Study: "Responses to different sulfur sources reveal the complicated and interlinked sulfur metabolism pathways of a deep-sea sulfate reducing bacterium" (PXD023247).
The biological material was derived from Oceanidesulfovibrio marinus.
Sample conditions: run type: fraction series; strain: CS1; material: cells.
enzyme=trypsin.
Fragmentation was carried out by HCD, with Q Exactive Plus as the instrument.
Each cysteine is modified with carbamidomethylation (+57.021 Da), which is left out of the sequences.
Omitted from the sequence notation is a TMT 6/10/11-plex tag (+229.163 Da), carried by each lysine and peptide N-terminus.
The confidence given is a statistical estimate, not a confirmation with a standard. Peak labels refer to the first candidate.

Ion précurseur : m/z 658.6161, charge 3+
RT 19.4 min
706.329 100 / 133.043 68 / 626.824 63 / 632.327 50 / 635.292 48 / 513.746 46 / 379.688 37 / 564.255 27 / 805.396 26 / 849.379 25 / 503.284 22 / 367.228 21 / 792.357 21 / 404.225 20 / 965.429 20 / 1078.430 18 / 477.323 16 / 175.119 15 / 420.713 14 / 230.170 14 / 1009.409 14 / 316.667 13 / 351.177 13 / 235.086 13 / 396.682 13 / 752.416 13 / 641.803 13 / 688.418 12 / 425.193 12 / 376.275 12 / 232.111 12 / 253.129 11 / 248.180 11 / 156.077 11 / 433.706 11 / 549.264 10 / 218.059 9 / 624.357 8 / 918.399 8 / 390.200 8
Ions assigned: 175.119 (y1+), 404.225 (y4+), 564.255 (y5+), 635.292 (y6+), 706.329 (y7+), 805.396 (y8+), 965.429 (y9+), 390.200 (b1+), 503.284 (b2+), 632.327 (b3+), 792.357 (b4+), 849.379 (b5+), 1009.409 (b6+), 218.059 (internal CG), 133.043 (immonium C(cam)), 230.170 (whole tag)
Matches: {"CIECGCCVAACGTAR": 0.99}
Modified residues: only the fixed ones | Error: +0.8 ppm | Matched intensity: 54% | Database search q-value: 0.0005 | Taxon: Oceanidesulfovibrio marinus | Order taken from the database: G12-A14